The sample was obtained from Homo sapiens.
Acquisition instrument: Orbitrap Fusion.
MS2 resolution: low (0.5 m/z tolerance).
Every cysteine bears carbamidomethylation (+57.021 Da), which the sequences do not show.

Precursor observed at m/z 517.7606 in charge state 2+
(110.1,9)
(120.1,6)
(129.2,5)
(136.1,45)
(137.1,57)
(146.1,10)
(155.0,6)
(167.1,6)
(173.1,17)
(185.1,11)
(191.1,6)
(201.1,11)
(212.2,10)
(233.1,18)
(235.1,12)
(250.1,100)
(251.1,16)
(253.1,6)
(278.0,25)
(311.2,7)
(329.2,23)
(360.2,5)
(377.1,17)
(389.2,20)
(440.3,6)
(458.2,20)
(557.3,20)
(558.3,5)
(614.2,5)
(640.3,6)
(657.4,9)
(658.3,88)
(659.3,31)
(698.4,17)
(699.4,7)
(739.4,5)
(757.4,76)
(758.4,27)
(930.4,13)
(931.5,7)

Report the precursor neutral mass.
Mass (neutral) 1033.507 Da, computed as (m/z − 1.00728) × 2.

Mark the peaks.
136.1 immonium Y; 167.1 y1-H2O; 185.1 y1; 250.1 a2; 278.0 b2; 311.2 y3-H2O; 329.2 y3; 360.2 b3-NH3; 377.1 b3; 440.3 y4-H2O; 458.2 y4; 557.3 y5; 558.3 y5 iso1; 640.3 y6-H2O; 658.3 y6; 659.3 y6 iso1; 739.4 y7-H2O; 757.4 y7; 758.4 y7 iso1

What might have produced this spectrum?
1. NYVTVESGR(+10.01) - 0.99

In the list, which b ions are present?
b2 and b3.

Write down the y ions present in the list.
y1, y3, y4, y5, y6 and y7.

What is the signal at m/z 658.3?
The ion y6 gives the peak at m/z 658.3; it corresponds to the last 6 residues (TVESGR), charge 1+.